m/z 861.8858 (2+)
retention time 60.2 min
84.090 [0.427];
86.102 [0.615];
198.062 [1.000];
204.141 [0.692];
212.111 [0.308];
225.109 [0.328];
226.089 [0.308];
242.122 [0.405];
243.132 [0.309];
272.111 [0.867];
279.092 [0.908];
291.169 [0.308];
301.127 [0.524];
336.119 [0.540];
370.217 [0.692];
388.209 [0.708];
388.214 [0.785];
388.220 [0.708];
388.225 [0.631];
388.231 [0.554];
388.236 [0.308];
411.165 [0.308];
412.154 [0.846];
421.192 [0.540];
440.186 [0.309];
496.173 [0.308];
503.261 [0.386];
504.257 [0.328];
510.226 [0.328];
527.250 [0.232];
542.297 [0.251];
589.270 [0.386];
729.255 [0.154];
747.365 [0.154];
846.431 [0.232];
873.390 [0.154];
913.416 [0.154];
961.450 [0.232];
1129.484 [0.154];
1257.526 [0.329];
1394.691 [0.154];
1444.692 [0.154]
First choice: MM[+15.9949]GLQNADVIMDPSGK [low]; else M[+15.9949]MGLQNADVIMDPSGK [low]
The fragments leave the site open.
Protein match: Iron-sulfur cluster carrier protein (mrp, Q9ZMM5); Organism: Helicobacter pylori; Measured neutral mass: 1721.757 Da
Annotation (best match): 204.14 y2 | 272.11 b3-64 | 279.09 b2 | 291.17 y3 | 370.22 y4-18 | 388.22 y4 | 503.26 y5 | 747.37 y7 | 846.43 y8 | 961.45 y9 | 1129.48 y11-17 | 1444.69 y14

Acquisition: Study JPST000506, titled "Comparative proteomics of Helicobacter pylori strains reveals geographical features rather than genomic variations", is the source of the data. Sample conditions: organism: Helicobacter pylori. Proteolysis was carried out with trypsin.